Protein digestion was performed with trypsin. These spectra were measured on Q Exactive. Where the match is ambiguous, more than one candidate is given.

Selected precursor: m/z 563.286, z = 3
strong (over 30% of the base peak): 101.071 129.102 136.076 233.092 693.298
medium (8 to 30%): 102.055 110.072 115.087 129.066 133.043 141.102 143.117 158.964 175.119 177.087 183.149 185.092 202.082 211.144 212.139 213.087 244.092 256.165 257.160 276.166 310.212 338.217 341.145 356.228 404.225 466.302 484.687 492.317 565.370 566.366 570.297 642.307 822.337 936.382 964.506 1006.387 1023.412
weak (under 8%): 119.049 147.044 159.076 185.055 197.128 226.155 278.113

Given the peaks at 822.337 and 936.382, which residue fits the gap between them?
Measured gap 114.045 versus residue mass 114.043: a match to asparagine (N).

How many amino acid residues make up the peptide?
Residues: 14.

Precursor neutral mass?
Taking the proton mass 1.00728 off the m/z and then multiplying by 3 gives 1686.836 Da.

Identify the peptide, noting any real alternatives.
(+57.02)-AKVPLVSNEEC(+57.02)QTR [highly likely]

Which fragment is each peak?
101.07,a1
102.06,E immonium
129.07,b1
133.04,C(cam) immonium
175.12,y1
257.16,b2
276.17,y2
310.21,int VPL
338.22,b3-H2O
356.23,b3
404.23,y3
566.37,b5
693.30,y5
822.34,y6
936.38,y7
1006.39,y8-NH3
1023.41,y8

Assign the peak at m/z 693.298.
Peak m/z 693.298 -> y5: the last 5 residues (ECQTR), charge 1+.